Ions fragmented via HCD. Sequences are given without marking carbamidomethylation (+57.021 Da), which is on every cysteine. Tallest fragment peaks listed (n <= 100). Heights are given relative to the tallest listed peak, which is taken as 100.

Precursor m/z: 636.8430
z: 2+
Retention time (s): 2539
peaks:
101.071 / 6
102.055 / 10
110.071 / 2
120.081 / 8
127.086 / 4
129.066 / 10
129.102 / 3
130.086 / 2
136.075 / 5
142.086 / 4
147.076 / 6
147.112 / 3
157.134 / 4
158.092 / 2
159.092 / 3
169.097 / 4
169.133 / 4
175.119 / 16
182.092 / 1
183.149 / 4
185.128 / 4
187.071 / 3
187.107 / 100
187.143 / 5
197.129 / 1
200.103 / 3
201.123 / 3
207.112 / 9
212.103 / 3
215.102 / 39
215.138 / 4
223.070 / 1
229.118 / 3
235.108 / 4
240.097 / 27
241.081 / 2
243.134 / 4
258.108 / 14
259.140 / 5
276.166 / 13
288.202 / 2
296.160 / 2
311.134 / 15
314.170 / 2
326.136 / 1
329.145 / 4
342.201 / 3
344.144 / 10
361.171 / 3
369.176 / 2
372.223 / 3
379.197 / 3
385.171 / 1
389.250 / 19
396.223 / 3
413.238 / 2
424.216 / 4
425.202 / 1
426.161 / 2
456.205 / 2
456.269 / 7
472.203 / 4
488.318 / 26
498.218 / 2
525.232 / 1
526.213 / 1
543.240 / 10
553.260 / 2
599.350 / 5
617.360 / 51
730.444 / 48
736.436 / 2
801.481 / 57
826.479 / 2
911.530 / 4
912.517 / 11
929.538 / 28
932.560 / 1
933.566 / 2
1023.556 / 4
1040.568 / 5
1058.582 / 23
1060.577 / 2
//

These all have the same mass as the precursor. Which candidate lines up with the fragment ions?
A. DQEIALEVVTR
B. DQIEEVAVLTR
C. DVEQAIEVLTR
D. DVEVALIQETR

Choice C, DVEQAIEVLTR. How many b and y ions does each candidate match? 2 for A, 4 for B, 13 for C and 6 for D.

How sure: 0.99
Fragment ions: {"175.119": "y1", "276.166": "y2", "389.250": "y3", "488.318": "y4", "617.360": "y5", "730.444": "y6", "801.481": "y7", "929.538": "y8", "1058.582": "y9", "215.102": "b2", "344.144": "b3", "472.203": "b4", "543.240": "b5", "158.092": "y1-17", "259.140": "y2-17", "372.223": "y3-17", "599.350": "y5-18", "911.530": "y8-18", "912.517": "y8-17", "456.269": "y8-18^2", "1040.568": "y9-18", "326.136": "b3-18", "525.232": "b5-18", "526.213": "b5-17", "187.107": "a2", "157.134": "internal AI-28", "185.128": "internal AI", "187.143": "internal LT-28", "197.129": "internal LT-18", "200.103": "internal QA", "201.123": "internal VE-28", "215.138": "internal LT", "229.118": "internal VE", "240.097": "internal EQ-18", "243.134": "internal IE", "258.108": "internal EQ", "296.160": "internal AIE-18", "311.134": "internal EQA-18", "314.170": "internal AIE", "329.145": "internal EQA", "342.201": "internal IEV", "413.238": "internal AIEV", "101.071": "Imm-Q", "102.055": "Imm-E"}